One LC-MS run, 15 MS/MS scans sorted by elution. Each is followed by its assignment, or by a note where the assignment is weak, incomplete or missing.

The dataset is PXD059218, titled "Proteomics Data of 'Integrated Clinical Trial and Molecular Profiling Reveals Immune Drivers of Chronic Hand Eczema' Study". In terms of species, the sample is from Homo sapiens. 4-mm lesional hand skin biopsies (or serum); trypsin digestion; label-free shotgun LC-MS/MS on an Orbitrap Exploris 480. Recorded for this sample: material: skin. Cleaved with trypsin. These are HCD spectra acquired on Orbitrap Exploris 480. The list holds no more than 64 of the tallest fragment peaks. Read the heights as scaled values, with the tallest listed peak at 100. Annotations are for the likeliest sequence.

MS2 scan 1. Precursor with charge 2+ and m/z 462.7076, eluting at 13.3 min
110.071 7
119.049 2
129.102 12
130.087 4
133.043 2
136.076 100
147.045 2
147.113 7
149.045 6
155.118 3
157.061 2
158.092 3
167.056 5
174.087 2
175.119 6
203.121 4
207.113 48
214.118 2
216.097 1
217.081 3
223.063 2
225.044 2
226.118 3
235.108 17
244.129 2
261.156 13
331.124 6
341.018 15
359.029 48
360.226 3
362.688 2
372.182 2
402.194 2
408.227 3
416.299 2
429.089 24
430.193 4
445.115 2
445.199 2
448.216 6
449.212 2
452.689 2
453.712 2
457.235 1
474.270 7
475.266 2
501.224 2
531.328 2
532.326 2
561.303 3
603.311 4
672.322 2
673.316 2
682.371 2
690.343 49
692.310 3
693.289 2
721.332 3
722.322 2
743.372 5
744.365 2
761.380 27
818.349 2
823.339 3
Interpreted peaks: 175.119 = y1, 474.270 = y4, 561.303 = y5, 690.343 = y6, 693.289 = b6, 158.092 = y1-NH3, 457.235 = y4-NH3, 672.322 = y6-H2O, 673.316 = y6-NH3, 453.712 = prec-H2O²⁺
Match: M[+15.9949]SESELGR
Confidence: confident
Calculated mass: 923.4018 Da | Cleavages seen: 5 of 7 | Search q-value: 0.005 | Order not shown by the fragments: M1-S2, E5-L6

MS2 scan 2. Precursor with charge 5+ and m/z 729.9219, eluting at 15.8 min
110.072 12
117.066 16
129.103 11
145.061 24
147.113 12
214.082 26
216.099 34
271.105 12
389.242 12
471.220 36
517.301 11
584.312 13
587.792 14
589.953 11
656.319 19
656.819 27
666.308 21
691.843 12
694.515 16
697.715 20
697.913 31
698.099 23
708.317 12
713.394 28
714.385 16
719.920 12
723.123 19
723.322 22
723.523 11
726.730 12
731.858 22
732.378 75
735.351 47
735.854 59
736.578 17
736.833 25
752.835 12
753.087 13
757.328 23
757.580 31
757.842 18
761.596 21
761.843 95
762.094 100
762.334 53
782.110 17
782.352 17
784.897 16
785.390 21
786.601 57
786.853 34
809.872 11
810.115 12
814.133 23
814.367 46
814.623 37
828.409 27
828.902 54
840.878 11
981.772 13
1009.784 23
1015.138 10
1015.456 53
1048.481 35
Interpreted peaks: 147.113 = y1, 587.792 = y11²⁺, 656.319 = y12²⁺, 691.843 = y13²⁺, 735.351 = y14²⁺, 784.897 = y15²⁺, 828.409 = y16²⁺, 145.061 = b2, 129.103 = y1-H2O, 214.082 = b3-H2O, 271.105 = b4-H2O, 117.066 = a2, 110.072 = Imm-H, 656.819 = y12²⁺+i, 735.854 = y14²⁺+i
Match: GSSGSQVTNSEGHSEDSDTQSVSAHGQAGPHQQSHK
Confidence: possible

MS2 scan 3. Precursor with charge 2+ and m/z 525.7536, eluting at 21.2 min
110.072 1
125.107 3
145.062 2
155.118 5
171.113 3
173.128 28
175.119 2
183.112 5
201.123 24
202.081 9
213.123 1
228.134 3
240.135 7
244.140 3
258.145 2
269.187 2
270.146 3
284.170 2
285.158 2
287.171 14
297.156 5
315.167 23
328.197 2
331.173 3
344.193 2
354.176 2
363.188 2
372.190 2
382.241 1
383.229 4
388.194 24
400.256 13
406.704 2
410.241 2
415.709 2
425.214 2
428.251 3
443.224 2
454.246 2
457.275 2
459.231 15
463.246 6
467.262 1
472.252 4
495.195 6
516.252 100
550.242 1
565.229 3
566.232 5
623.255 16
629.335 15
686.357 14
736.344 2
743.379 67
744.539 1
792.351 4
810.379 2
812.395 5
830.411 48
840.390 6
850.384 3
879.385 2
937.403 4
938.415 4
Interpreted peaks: 175.119 = y1, 736.344 = y6, 258.145 = b2, 315.167 = b3, 443.224 = b4, 240.135 = b2-H2O, 297.156 = b3-H2O, 425.214 = b4-H2O, 287.171 = a3
Match: KEGQQSSMR
Confidence: possible
Not ruled out: EKGQQSSMR [unlikely]
The order of two neighbouring residues is in doubt.

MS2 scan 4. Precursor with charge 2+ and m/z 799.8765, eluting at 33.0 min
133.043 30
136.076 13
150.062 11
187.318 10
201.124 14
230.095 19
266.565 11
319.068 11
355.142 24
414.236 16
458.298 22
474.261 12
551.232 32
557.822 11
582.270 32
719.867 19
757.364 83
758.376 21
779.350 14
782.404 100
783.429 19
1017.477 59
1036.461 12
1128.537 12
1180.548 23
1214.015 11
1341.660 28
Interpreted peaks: 757.364 = y6, 1017.477 = y8, 1341.660 = y11, 355.142 = b3, 582.270 = b5, 133.043 = a1, 230.095 = a2, 136.076 = Imm-Y
Match: C[+57.0215]PPVQPYPPC[+57.0215]QQK
Confidence: probable
Calculated mass: 1597.7381 Da | Cleavages seen: 4 of 12 | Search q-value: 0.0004 | Order not shown by the fragments: C1-P2, V4-Q5, P6-Y7, P8-K13

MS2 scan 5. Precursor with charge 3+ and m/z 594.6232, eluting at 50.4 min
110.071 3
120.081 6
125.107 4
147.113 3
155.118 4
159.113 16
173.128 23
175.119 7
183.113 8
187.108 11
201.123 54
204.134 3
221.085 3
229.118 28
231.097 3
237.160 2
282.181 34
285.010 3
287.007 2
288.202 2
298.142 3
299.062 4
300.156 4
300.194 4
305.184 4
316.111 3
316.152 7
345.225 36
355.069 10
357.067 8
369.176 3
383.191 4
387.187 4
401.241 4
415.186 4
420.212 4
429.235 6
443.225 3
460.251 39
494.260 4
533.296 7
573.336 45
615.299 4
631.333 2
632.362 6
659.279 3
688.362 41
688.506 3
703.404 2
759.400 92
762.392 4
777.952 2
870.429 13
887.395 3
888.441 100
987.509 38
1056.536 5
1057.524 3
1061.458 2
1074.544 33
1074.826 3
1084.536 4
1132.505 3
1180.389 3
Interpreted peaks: 147.113 = y1, 204.134 = y2, 305.184 = y3, 420.212 = y4, 533.296 = y5, 632.362 = y6, 703.404 = y7, 631.333 = y12²⁺, 762.392 = y14²⁺, 187.108 = y2-NH3, 659.279 = b5-H2O, 887.395 = b7-H2O, 1061.458 = b9-H2O, 1132.505 = b10-H2O, 231.097 = a2, 120.081 = Imm-F
Match: EEFDRLDSSAVLDTGK
Confidence: probable
Calculated mass: 1780.8479 Da | Cleavages seen: 9 of 15 | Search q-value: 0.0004 | Order not shown by the fragments: F3-D4, R5-S9

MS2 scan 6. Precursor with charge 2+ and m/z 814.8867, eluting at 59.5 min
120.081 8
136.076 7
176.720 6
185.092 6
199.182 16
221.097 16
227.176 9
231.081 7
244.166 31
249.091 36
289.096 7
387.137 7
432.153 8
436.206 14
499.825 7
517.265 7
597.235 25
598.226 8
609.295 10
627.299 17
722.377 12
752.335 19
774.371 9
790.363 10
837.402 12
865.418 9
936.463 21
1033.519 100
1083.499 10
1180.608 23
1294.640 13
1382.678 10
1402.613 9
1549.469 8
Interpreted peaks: 436.206 = y4, 752.335 = y7, 865.418 = y8, 936.463 = y9, 1083.499 = y10, 1402.613 = y13, 227.176 = b2, 517.265 = y5-H2O, 199.182 = a2, 120.081 = Imm-F
Match: ILDGM[+15.9949]FAIC[+57.0215]GVSDSK
Confidence: probable
Calculated mass: 1627.7586 Da | Cleavages seen: 6 of 14 | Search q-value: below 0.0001 | Order not shown by the fragments: D3-M5, C9-V11, S12-K15

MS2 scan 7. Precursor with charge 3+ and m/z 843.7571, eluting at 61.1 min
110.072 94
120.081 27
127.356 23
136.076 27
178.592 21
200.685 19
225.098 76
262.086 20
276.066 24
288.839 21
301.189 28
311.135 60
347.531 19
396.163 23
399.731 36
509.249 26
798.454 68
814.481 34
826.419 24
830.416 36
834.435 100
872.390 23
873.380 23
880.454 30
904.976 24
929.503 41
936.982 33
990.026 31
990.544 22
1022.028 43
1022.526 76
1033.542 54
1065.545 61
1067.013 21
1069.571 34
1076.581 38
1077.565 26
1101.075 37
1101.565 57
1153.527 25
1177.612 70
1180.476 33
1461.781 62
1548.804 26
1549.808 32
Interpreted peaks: 798.454 = y6, 399.731 = y6²⁺, 830.416 = y15²⁺, 936.982 = y17²⁺, 1022.028 = y19²⁺, 1065.545 = y20²⁺, 1101.075 = y21²⁺, 904.976 = y17-CH4SO²⁺, 990.026 = y19-CH4SO²⁺, 1033.542 = y20-CH4SO²⁺, 311.135 = b3-H2O, 1022.526 = y19²⁺+i
Match: EAQASGLNVVM[+15.9949]LGMAGADPEQLRR
Confidence: possible
Not ruled out: EAQASGLNVVMLGM[+15.9949]AGADPEQLRR [unlikely]
Positional isomers that this scan does not fully resolve.

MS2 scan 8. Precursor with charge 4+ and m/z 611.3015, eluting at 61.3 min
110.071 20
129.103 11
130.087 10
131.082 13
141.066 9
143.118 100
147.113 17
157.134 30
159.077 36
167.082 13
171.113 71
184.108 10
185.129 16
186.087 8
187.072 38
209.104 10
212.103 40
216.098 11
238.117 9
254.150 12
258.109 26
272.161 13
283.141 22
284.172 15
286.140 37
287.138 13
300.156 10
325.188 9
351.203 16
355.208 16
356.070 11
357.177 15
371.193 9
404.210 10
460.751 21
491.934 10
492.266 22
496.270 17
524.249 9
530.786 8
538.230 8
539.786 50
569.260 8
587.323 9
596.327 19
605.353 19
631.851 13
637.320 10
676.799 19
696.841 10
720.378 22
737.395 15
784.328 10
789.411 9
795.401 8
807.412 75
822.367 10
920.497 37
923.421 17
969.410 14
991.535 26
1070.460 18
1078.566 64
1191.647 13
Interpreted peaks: 807.412 = b8, 920.497 = b9, 1078.566 = b11, 789.411 = b8-H2O
Match: TVSLPPPDLGTGTDGPAGSDTSPFR
Confidence: possible

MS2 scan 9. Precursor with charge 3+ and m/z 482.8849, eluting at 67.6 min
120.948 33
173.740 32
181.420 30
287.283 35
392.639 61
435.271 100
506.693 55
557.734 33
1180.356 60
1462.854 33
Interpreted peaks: 435.271 = y3
Match: TMM[+15.9949]SPDGFEIFR
Confidence: unlikely
Not ruled out: TM[+15.9949]MSPDGFEIFR [unlikely]
Positional isomers that this scan does not fully resolve.

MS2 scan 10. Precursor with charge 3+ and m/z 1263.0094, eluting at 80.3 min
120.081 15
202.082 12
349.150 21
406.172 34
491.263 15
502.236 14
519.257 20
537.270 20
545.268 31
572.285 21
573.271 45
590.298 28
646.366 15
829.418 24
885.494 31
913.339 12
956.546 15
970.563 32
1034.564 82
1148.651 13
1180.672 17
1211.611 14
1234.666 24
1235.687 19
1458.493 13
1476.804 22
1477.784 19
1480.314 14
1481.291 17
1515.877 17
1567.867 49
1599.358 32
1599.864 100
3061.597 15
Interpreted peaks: 537.270 = y5, 1034.564 = y10, 1234.666 = y12, 1476.804 = y14, 1599.358 = y31²⁺, 202.082 = b2, 349.150 = b3, 406.172 = b4, 519.257 = b5, 590.298 = b6, 829.418 = b9, 970.563 = y10-CH4SO, 502.236 = b5-NH3, 572.285 = b6-H2O, 573.271 = b6-NH3, 1211.611 = b24-H2O²⁺, 491.263 = a5, 646.366 = internal PLQVHA, 120.081 = Imm-F, 1599.864 = y31²⁺+i
Match: NSFGLAPAAPLQVHAPLSPNQTVEISLPLSTVGSVM[+15.9949]K
Confidence: probable
Calculated mass: 3786.0026 Da | Cleavages seen: 10 of 36 | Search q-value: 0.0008 | Order not shown by the fragments: N1-S2, P7-A9, P10-V23, E24-I25, S26-L27, P28-V32, G33-K37

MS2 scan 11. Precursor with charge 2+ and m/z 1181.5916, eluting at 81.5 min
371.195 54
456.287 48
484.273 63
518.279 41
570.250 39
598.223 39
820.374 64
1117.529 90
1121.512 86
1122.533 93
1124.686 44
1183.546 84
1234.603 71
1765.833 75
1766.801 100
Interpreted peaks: 820.374 = y7, 1121.512 = y10, 1234.603 = y11, 1765.833 = y16, 371.195 = b4, 484.273 = b5
Match: EGLALINGTQMITSLGC[+57.0215]EAVER
Confidence: probable
Calculated mass: 2361.1668 Da | Cleavages seen: 6 of 21 | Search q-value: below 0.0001 | Order not shown by the fragments: E1-A4, N7-M11, T13-L15, G16-R22

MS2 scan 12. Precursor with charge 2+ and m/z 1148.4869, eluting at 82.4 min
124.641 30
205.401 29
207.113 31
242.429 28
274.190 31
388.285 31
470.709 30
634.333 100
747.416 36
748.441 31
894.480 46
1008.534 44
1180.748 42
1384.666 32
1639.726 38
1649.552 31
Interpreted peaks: 274.190 = y2, 634.333 = y5, 747.416 = y6, 894.480 = y7, 1008.534 = y8, 1384.666 = y11, 207.113 = a2
Match: YANEDGDM[+15.9949]DFNNFISC[+57.0215]LVR
Confidence: probable
Calculated mass: 2294.9572 Da | Cleavages seen: 6 of 18 | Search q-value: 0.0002 | Order not shown by the fragments: Y1-M8, D9-N11, S15-L17, V18-R19

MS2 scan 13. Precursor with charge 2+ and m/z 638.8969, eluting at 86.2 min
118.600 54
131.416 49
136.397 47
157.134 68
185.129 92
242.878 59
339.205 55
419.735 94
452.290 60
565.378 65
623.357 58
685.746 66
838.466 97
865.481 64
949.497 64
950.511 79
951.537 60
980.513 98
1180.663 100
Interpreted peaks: 185.129 = b2, 623.357 = b7, 157.134 = a2
Match: ALAAQAPPRILR
Confidence: possible

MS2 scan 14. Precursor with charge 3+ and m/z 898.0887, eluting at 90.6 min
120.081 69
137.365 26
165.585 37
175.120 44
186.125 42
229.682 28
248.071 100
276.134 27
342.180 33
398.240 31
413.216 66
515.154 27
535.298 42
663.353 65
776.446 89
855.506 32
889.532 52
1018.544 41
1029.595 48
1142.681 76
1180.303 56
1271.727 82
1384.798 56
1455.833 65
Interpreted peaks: 175.120 = y1, 535.298 = y4, 663.353 = y5, 776.446 = y6, 889.532 = y7, 248.071 = b2, 120.081 = Imm-F
Match: SC[+57.0215]FQPLFQFEDM[+15.9949]QEIIQNFVR
Confidence: probable
Calculated mass: 2691.2461 Da | Cleavages seen: 6 of 20 | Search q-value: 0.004 | Order not shown by the fragments: S1-C2, F3-E14, N18-V20
Looks chimeric with: NVQALEIELQSQLALK, 2+, precursor 899.01. Ions: 342.180 = b3, 413.216 = b4, 1029.595 = y9, 1142.681 = y10, 1271.727 = y11

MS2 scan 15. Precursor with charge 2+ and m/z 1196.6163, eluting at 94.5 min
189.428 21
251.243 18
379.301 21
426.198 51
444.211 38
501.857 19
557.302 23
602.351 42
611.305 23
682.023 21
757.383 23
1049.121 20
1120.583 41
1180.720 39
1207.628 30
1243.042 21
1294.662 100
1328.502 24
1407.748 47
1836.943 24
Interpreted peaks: 602.351 = y5, 1120.583 = y10, 1207.628 = y11, 1294.662 = y12, 1407.748 = y13, 444.211 = b4, 557.302 = b5, 757.383 = b7, 426.198 = b4-H2O, 611.305 = b6-NH3
Match: DLNTLAEDLLSSGTFNVDQIVK
Confidence: probable
Calculated mass: 2391.2169 Da | Cleavages seen: 8 of 21 | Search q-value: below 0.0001 | Order not shown by the fragments: D1-T4, A6-E7, D8-L9, G13-V17, D18-K22